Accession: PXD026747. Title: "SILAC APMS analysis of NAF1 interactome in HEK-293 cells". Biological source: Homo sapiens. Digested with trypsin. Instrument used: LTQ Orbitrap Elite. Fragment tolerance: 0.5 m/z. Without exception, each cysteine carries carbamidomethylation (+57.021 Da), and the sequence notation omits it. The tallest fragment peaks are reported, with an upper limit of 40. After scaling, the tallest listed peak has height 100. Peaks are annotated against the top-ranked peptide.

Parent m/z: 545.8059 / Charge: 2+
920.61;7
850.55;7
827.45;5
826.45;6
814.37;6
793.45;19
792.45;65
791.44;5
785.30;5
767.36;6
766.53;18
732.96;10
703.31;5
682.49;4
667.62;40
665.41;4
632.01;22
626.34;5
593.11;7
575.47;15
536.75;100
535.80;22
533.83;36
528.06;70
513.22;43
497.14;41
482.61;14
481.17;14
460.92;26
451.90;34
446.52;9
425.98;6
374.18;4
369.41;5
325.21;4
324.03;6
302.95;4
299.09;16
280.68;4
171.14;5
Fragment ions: y4+ 481.17 | y7+ 792.45 | y8+ 920.61 | y8++ 460.92 | b2+ 171.14 | b3+ 299.09 | b5+ 497.14 | b8+ 826.45 | y8-H2O++ 451.90 | b6-NH3+ 593.11 | precursor-H2O++ 536.75 | y7+ iso1 793.45
Best hit: VAQPTITDNK(+4) - 0.98
Chemical formula: C46H75[2H]4N13O17; Calculated mass: 1089.5968 Da; Mass error: +0.4 ppm; Backbone bonds with an ion: 5 of 9; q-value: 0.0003; Neutral mass: 1089.597 Da; Residues whose order the peaks leave open: V1-A2, P4-T5, T7-D8, N9-K10